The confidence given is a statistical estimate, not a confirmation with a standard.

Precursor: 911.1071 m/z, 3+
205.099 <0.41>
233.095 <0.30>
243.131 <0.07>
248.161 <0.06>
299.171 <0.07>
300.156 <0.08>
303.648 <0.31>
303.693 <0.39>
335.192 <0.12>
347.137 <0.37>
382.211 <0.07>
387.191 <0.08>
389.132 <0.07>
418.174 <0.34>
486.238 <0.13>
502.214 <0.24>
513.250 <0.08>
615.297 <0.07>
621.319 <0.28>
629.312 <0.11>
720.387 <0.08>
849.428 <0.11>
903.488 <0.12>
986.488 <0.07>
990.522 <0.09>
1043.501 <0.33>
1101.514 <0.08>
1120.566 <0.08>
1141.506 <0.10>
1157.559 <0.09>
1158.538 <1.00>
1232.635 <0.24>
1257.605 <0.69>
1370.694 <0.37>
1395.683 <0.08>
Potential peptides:
  TMNALESIDSGELIVN[+0.9840]GHEVTNASTK - 98%
PTMs: deamidation on N16
Chemical formula: C113H187N31O45S
Calculated mass: 2730.3018 Da
Bond coverage: 13 of 25
Taxon: Streptococcus mutans
Order not fixed by the main ion series: T1-M2, L5-L13, T21-A23, T25-K26
Fragment ions:
205.099 <0.41> <a2>
233.095 <0.30> <b2>
243.131 <0.07> <internal LE>
248.161 <0.06> <y2>
299.171 <0.07> <internal NAL>
300.156 <0.08> <internal GEL>
303.648 <0.31> <unknown>
303.693 <0.39> <unknown>
335.192 <0.12> <y3>
347.137 <0.37> <b3>
382.211 <0.07> <unknown>
387.191 <0.08> <unknown>
389.132 <0.07> <internal DSGE>
418.174 <0.34> <b4>
486.238 <0.13> <unknown>
502.214 <0.24> <unknown>
513.250 <0.08> <b5-H2O>
615.297 <0.07> <unknown>
621.319 <0.28> <y6>
629.312 <0.11> <y12++>
720.387 <0.08> <y7>
849.428 <0.11> <y8>
903.488 <0.12> <unknown>
986.488 <0.07> <y9>
990.522 <0.09> <unknown>
1043.501 <0.33> <y10>
1101.514 <0.08> <unknown>
1120.566 <0.08> <unknown>
1141.506 <0.10> <y11-NH3>
1157.559 <0.09> <unknown>
1158.538 <1.00> <y11>
1232.635 <0.24> <unknown>
1257.605 <0.69> <y12>
1370.694 <0.37> <y13>
1395.683 <0.08> <unknown>

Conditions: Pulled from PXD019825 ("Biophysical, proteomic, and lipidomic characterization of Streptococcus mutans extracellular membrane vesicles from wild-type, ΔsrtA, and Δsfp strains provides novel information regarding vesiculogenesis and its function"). The origin of the sample is Streptococcus mutans serotype C. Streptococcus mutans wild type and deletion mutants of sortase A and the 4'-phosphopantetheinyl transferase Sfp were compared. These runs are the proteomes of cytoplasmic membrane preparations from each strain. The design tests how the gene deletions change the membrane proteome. Conditions of this sample: material: cytoplasmic membrane; medium: Terleckyj defined medium; genotype: wild type. Protease: trypsin. What were the spectra measured on? Q Exactive HF.